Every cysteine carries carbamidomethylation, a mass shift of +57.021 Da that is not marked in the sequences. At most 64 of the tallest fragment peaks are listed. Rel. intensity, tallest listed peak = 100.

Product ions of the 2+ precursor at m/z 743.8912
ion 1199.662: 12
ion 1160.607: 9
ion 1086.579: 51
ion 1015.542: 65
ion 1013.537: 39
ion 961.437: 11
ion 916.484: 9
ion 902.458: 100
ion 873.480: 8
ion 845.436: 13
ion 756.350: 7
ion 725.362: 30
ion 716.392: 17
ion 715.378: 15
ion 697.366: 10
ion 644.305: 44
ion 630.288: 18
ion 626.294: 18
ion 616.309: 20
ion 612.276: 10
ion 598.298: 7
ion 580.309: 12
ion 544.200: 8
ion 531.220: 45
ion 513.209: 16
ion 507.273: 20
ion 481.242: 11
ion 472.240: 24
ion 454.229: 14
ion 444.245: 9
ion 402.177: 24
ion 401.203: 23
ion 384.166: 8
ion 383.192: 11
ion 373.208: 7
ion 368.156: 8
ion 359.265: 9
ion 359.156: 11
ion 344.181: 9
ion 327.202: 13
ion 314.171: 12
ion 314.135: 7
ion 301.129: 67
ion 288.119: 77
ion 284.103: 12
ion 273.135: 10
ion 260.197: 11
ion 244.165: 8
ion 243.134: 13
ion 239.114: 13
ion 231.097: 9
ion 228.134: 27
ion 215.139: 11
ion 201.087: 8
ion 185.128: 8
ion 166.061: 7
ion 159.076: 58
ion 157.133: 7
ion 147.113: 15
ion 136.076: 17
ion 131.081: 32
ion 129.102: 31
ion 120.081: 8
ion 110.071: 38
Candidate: SAELALGENNEVLK (confidence 99%)
Modifications: none
Elemental formula: C63H107N17O24
Calculated monoisotopic mass: 1485.7675 Da
Bond coverage: 10 of 13
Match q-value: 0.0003
Measured neutral mass: 1485.768 Da
Peptide ends: one end was not made by the enzyme
Peak annotations: 129.102 -> y1-H2O | 131.081 -> a2 | 147.113 -> y1 | 157.133 -> int. LA-CO | 159.076 -> b2 | 185.128 -> int. LA | 201.087 -> int. AE | 215.139 -> int. EL-CO | 243.134 -> int. EL | 260.197 -> y2 | 288.119 -> b3 | 314.171 -> int. AEL | 359.265 -> y3 | 373.208 -> a4 | 383.192 -> b4-H2O | 401.203 -> b4 | 444.245 -> a5 | 454.229 -> b5-H2O | 472.240 -> b5 | 716.392 -> y6 | 845.436 -> y7 | 902.458 -> y8 | 1015.542 -> y9 | 1086.579 -> y10 | 1199.662 -> y11

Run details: Organism of origin: Bos taurus. Recorded for this sample: material: rod outer segment membranes. Cleaved with trypsin. Tandem mass spectra were obtained on Orbitrap Exploris 480 by means of HCD fragmentation.